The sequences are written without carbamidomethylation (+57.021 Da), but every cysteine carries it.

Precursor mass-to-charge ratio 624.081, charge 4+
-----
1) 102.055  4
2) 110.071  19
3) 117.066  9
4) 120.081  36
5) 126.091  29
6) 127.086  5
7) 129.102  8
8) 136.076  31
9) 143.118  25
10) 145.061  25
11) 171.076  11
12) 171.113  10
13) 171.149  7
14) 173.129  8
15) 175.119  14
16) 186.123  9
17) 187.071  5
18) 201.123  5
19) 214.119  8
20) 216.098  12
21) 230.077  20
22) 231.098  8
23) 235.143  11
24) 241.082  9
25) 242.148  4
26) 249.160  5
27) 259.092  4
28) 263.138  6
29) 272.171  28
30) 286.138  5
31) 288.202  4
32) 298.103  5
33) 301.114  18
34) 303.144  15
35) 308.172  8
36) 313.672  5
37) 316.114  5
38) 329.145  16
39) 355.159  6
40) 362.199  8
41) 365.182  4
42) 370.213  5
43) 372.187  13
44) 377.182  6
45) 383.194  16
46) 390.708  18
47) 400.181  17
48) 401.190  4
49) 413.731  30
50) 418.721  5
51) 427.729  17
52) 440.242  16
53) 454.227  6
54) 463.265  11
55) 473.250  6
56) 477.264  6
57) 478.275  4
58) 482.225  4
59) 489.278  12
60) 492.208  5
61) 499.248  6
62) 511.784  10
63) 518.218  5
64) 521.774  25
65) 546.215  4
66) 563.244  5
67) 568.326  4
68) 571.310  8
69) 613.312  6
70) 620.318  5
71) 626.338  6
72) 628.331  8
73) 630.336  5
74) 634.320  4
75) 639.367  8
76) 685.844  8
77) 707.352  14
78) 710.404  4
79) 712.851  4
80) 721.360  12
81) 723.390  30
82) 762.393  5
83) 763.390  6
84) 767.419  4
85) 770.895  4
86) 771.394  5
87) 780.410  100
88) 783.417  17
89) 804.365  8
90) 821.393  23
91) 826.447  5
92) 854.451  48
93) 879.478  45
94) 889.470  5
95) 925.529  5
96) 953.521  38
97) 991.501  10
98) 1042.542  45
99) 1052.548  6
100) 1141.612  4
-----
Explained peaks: 175.119 = y1 | 288.202 = y2 | 489.278 = y4 | 626.338 = y5 | 313.672 = y5^2 | 723.390 = y6 | 362.199 = y6^2 | 780.410 = y7 | 390.708 = y7^2 | 879.478 = y8 | 440.242 = y8^2 | 1042.542 = y9 | 521.774 = y9^2 | 1141.612 = y10 | 571.310 = y10^2 | 628.331 = y11^2 | 685.844 = y12^2 | 721.360 = y13^2 | 770.895 = y14^2 | 145.061 = b2 | 216.098 = b3 | 613.312 = b6 | 783.417 = b7 | 854.451 = b8 | 427.729 = b8^2 | 953.521 = b9 | 477.264 = b9^2 | 762.393 = y7-H2O | 763.390 = y7-NH3 | 712.851 = y13-NH3^2 | 418.721 = b8-H2O^2 | 117.066 = a2 | 925.529 = a9 | 171.113 = int. AV | 186.123 = int. NV-CO | 187.071 = int. AD | 214.119 = int. NV | 230.077 = int. DN | 235.143 = int. VY-CO | 242.148 = int. K(ac)A | 263.138 = int. VY | 286.138 = int. VAD | 301.114 = int. ADN | 308.172 = int. HK(ac) | 329.145 = int. DNV | 377.182 = int. NVY | 400.181 = int. VADN | 478.275 = int. HK(ac)AV | 492.208 = int. DNVY | 568.326 = int. FLHK(ac) | 110.071 = imm(H) | 120.081 = imm(F) | 126.091 = imm(K(ac)-NH3) | 136.076 = imm(Y) | 143.118 = imm(K(ac)) | 771.394 = y14^2 13C
Putative peptide: SGAFLHK(ac)AVVADNVYVGPHSNLR
Match probability: 0.99
Runners-up: none found
Modified residues: acetylation on K7 | Monoisotopic mass: 2492.2924 Da | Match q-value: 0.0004 | Neutral mass: 2492.295 Da

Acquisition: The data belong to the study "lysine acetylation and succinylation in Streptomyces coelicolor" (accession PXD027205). Sampled organism(s): Streptomyces coelicolor. The sample: strain: M145; material: mycelium cells; medium: TSB with 50 mM glucose; time: log phase, 2 days. Protease for the digest: trypsin. Fragmentation: HCD; instrument: Q Exactive HF-X.